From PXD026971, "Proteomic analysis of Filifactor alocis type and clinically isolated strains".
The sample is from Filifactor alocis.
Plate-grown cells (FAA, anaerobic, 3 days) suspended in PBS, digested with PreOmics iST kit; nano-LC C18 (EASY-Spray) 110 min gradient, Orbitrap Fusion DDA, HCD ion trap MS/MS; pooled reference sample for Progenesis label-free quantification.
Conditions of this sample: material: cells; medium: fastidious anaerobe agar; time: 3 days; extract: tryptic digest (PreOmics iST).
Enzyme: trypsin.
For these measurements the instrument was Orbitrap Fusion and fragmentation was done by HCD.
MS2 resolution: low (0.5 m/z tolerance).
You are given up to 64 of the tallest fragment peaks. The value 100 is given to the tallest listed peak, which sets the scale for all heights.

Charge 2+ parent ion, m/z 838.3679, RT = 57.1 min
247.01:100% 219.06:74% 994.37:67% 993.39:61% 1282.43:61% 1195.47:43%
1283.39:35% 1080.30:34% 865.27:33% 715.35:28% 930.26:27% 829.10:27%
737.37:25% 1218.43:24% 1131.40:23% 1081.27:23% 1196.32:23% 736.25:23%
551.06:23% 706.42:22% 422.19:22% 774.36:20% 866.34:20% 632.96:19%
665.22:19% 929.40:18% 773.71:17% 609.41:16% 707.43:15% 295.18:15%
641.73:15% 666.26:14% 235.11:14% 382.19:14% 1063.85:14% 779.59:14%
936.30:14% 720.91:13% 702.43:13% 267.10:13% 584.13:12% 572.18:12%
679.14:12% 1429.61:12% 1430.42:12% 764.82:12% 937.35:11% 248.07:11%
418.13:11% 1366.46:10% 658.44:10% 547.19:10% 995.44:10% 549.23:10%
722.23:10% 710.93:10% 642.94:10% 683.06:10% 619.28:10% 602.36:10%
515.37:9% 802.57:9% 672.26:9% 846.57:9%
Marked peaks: {"422.19": "y(4)", "551.06": "y(5) +E", "737.37": "y(7) +AN(deam)", "994.37": "y(10) +GAE", "1195.47": "y(12) +NS", "1282.43": "y(13) +S", "641.73": "y(13)^2", "1429.61": "y(14) +F", "715.35": "y(14)^2", "247.01": "b(2) +VF", "665.22": "b(6)-NH3", "722.23": "b(7)-NH3", "993.39": "b(10)-NH3", "219.06": "a(2)", "995.44": "y(10) M+1", "1196.32": "y(12) M+1", "1283.39": "y(13) M+1", "1430.42": "y(14) M+1"}
Putative IDs: {"VFFSNSGAEAN(deam)EGAM(ox)K": 0.55, "VFFSN(deam)SGAEANEGAM(ox)K": 0.40}
Localization is not certain.
Taxon: Filifactor alocis